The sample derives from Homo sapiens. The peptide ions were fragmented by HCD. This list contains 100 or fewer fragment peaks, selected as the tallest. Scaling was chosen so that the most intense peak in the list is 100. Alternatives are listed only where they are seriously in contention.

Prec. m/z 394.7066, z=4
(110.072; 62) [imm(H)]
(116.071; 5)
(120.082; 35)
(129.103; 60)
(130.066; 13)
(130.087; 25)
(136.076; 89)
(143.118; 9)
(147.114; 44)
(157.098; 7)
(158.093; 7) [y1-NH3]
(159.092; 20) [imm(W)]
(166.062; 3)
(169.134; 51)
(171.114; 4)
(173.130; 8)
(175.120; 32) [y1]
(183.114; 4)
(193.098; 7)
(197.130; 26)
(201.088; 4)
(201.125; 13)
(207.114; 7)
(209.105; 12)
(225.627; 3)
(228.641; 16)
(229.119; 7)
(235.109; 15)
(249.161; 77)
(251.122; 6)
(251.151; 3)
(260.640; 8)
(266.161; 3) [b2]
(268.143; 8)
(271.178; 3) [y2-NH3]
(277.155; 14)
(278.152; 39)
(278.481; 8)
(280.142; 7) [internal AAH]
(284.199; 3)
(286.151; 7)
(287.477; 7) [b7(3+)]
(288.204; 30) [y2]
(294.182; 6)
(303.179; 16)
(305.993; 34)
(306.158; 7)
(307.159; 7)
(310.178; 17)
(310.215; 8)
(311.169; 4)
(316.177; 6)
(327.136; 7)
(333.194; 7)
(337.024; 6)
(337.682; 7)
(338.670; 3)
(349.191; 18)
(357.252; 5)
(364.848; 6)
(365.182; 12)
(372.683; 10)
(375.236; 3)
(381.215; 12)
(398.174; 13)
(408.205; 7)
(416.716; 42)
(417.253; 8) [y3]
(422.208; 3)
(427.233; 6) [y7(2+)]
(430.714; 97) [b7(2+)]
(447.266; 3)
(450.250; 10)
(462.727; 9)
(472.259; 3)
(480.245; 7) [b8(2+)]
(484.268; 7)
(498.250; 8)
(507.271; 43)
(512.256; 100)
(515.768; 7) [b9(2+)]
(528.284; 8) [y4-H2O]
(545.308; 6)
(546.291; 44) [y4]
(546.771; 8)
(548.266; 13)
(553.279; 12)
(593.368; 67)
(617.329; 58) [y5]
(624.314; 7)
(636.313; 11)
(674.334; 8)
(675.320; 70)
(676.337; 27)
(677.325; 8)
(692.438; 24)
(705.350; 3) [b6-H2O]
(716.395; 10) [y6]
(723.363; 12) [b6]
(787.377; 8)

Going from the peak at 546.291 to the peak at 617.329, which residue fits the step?
Difference 71.038, in line with alanine (A) (residue mass 71.037).

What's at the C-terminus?
R = arginine.

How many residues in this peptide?
Residues: 13.

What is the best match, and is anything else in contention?
1) HKWEAAHVAEQ[+0.9840]LR | very likely, 90%

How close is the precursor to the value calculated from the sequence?
Expected m/z 394.7061; deviation +1.2 ppm.

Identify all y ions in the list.
y1, y2, y3, y4, y5, y6 and y7.

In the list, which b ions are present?
b2, b6, b7, b8 and b9.